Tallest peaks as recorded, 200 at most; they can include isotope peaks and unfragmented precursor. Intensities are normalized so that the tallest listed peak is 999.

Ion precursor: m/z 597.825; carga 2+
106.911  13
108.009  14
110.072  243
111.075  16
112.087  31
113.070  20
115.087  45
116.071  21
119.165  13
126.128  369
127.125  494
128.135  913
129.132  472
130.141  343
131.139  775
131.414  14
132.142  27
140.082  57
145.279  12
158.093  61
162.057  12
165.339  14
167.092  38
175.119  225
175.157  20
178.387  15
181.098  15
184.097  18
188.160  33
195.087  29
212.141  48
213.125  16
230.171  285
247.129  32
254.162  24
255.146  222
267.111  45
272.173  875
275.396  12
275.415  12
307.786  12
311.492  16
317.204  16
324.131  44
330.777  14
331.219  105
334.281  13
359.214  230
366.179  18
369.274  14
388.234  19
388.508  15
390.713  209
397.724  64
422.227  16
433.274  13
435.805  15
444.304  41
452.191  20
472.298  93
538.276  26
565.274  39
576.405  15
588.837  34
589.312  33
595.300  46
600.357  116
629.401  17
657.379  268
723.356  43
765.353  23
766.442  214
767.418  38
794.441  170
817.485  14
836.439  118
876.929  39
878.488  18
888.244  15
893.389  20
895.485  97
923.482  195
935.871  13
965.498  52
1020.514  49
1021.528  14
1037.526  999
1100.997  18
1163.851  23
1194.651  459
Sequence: [TMT6plex]-EIQGHEPR (0.99)
From protein: Spectrin beta chain (Sptbn2, Q68FG2)
Measured neutral mass: 1193.635 Da
Order not shown by the fragments: none
Marked peaks: imm H (110.072), imm H iso1 (111.075), imm R-NH3 (112.087), tag reporter (126.128), tag reporter (127.125), tag reporter (128.135), tag reporter (129.132), tag reporter (130.141), tag reporter (131.139), tag reporter iso1 (132.142), y1-NH3+ (158.093), internal GH-CO (167.092), y1+ (175.119), internal GH (195.087), tag ion (230.171), y2-H2O+ (254.162), y2-NH3+ (255.146), internal HE (267.111), y2+ (272.173), internal GHE (324.131), a1+ (331.219), b1+ (359.214), b5++ (397.724), a2+ (444.304), internal QGHE (452.191), b2+ (472.298), y4+ (538.276), precursor-NH3++ (589.312), y5+ (595.300), b3+ (600.357), b4+ (657.379), y6+ (723.356), a5+ (766.442), b5+ (794.441), y7+ (836.439), a6+ (895.485), b6+ (923.482), precursor+ (1194.651)

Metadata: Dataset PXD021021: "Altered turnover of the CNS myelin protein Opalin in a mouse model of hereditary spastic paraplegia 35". The sample material stems from Mus musculus. Experimental condition: material: brain myelin; mixed conditions: wild type and FA2H knockout at 6, 13 and 17 months. enzyme=trypsin. Analysis was carried out on LTQ Orbitrap Velos. Fragment m/z values are singly charged equivalents where a charge could be assigned, and as recorded otherwise.